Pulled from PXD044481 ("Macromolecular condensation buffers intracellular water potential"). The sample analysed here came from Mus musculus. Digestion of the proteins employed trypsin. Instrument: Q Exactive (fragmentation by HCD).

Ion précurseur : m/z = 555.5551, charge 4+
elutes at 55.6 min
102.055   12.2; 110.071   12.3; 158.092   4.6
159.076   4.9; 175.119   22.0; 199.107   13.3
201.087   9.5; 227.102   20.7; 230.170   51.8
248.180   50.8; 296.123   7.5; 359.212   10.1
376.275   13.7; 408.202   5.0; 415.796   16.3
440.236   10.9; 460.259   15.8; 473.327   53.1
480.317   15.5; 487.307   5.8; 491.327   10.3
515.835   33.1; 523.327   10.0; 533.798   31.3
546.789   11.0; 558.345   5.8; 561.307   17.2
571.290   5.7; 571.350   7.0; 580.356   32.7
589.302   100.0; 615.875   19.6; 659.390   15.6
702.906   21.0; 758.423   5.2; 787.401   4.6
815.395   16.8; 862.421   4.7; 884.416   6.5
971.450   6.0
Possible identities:
  (tmt)-ETEPESSAEAEK(tmt)PK(tmt) (0.99)
PTMs: a TMT 6/10/11-plex tag on the N-terminus, a TMT 6/10/11-plex tag on K12 and a TMT 6/10/11-plex tag on K14
Precursor mass error: -1.1 ppm
Share of listed intensity explained: 75%
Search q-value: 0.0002
Protein: CCAAT/enhancer-binding protein zeta (Cebpz, P53569)
Protein positions: 665-678
Species: Mus musculus
Observed mass: 2218.191 Da
Stretches of unproven order: P4-E5
Peak identities:
m/z 102.055: imm E
m/z 159.076: internal-SA
m/z 199.107: internal-EP-CO
m/z 201.087: internal-AE
m/z 227.102: internal-EP
m/z 230.170: intact tag
m/z 359.212: b1
m/z 376.275: y1
m/z 415.796: y3++
m/z 460.259: b2
m/z 473.327: y2
m/z 480.317: y4++
m/z 487.307: internal-EK(tmt)
m/z 515.835: y5++
m/z 558.345: internal-AEK(tmt)
m/z 561.307: a3
m/z 571.290: b3-H2O
m/z 571.350: y6-H2O++
m/z 580.356: y6++
m/z 589.302: b3
m/z 615.875: y7++
m/z 659.390: y8++
m/z 702.906: y9++
m/z 758.423: y10-H2O++
m/z 787.401: a5
m/z 815.395: b5
m/z 884.416: b6-H2O
m/z 971.450: b7-H2O